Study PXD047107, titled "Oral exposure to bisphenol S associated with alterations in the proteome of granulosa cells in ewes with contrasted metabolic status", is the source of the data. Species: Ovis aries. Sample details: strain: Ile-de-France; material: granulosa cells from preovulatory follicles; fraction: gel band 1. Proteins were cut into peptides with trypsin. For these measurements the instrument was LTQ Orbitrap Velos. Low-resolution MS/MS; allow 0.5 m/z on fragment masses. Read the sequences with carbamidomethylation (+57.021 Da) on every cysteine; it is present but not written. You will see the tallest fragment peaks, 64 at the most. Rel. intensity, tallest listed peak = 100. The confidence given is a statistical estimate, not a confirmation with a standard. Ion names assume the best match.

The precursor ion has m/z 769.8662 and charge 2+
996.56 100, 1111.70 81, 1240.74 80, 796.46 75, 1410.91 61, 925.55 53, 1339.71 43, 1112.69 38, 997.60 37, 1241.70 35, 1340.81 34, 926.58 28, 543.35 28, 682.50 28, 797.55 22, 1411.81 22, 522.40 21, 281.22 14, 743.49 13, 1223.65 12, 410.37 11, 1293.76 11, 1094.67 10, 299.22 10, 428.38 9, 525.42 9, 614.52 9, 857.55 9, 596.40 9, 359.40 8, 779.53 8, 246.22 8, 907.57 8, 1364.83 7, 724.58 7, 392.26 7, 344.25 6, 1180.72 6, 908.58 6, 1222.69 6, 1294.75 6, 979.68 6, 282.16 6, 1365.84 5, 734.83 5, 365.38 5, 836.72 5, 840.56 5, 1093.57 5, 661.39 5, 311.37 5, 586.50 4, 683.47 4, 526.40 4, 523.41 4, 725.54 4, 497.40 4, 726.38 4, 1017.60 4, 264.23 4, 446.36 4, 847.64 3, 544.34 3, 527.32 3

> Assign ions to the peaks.
246.22 [y2] | 359.40 [y3] | 522.40 [y4] | 682.50 [y5] | 796.46 [y6] | 925.55 [y7] | 996.56 [y8] | 1111.70 [y9] | 1240.74 [y10] | 1339.71 [y11] | 1410.91 [y12] | 299.22 [b3] | 428.38 [b4] | 543.35 [b5] | 614.52 [b6] | 743.49 [b7] | 857.55 [b8] | 1017.60 [b9] | 1180.72 [b10] | 1293.76 [b11] | 1364.83 [b12] | 779.53 [y6-NH3] | 907.57 [y7-H2O] | 979.68 [y8-NH3] | 1093.57 [y9-H2O] | 1094.67 [y9-NH3] | 1222.69 [y10-H2O] | 1223.65 [y10-NH3] | 661.39 [y11-H2O(2+)] | 281.22 [b3-H2O] | 410.37 [b4-H2O] | 525.42 [b5-H2O] | 596.40 [b6-H2O] | 840.56 [b8-NH3] | 586.50 [a6] | 523.41 [y4 isotope] | 544.34 [b5 isotope] | 683.47 [y5 isotope] | 797.55 [y6 isotope] | 926.58 [y7 isotope] | 997.60 [y8 isotope] | 1112.69 [y9 isotope] | 1241.70 [y10 isotope] | 1294.75 [b11 isotope] | 1340.81 [y11 isotope] | 1365.84 [b12 isotope] | 1411.81 [y12 isotope]

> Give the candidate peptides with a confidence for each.
KAVEDAENCYLAR
Estimated confidence: near certain

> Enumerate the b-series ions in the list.
b3, b4, b5, b6, b7, b8, b9, b10, b11 and b12.

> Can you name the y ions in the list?
y2, y3, y4, y5, y6, y7, y8, y9, y10, y11 and y12.

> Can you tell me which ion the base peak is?
The m/z 996.56 peak is y8, meaning the last 8 residues (AENCYLAR), charge 1+.